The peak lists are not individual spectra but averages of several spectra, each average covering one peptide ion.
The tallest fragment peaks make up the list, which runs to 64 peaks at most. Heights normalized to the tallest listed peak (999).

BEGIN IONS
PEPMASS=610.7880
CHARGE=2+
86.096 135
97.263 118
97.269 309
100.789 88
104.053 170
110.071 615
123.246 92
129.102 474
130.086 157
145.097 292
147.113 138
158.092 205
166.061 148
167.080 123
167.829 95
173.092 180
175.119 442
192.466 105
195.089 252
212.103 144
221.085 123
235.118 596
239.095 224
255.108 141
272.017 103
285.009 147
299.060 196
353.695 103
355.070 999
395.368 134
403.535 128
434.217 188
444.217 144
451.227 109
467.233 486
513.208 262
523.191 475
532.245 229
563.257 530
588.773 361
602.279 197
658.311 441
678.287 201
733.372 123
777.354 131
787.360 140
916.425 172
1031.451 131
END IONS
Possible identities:
#1 TADRVDEQMR: 99%
Modifications: none
Theoretical neutral mass: 1219.5615 Da
Source protein: Sensor protein KdpD (kdpD, P21865)
Species: Escherichia coli
Stretches of unproven order: T1-A2, Q8-M9
Interpreted peaks: M immonium 104.053 | a2 145.097 | y1-NH3 158.092 | b2 173.092 | y1 175.119 | y3 434.217 | b4 444.217 | y7 2+ 467.233 | y4 563.257 | precursor-NH3 2+ 602.279 | b6 658.311 | y5 678.287 | y6 777.354 | b7 787.360 | y7-NH3 916.425 | y8-NH3 1031.451

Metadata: The sample was prepared from Escherichia coli. Tandem mass spectra were obtained by HCD.